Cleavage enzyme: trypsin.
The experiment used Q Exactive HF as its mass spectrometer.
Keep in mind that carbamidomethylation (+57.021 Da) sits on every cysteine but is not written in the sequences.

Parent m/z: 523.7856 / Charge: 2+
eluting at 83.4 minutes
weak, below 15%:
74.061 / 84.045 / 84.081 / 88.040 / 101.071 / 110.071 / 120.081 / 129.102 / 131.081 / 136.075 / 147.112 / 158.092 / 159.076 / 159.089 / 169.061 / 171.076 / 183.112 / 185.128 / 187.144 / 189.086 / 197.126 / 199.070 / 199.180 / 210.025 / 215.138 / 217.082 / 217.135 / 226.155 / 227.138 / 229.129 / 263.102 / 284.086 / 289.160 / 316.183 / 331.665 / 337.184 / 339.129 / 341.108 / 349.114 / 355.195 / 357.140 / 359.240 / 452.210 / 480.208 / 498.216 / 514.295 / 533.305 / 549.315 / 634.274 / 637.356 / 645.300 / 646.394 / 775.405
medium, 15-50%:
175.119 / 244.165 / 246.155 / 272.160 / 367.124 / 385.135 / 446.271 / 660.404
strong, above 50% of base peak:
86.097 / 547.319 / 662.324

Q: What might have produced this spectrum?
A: SALIPFENR
Confidence in the match: high, 99%

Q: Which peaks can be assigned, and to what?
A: y1 175.119, y2 289.160, y5 662.324, y5^2 331.665, y6 775.405, b2 159.076, b3 272.160, y1-NH3 158.092, y5-NH3 645.300, a2 131.081, a3 244.165, imm(E-H2O) 84.045, imm(L/I) 86.097, imm(F) 120.081

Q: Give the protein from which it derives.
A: IolR (BATR1942_17895, A0ABM5M347), residues 61 to 69.

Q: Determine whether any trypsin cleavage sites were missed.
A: No missed cleavages.

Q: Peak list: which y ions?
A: y1, y2, y5 and y6.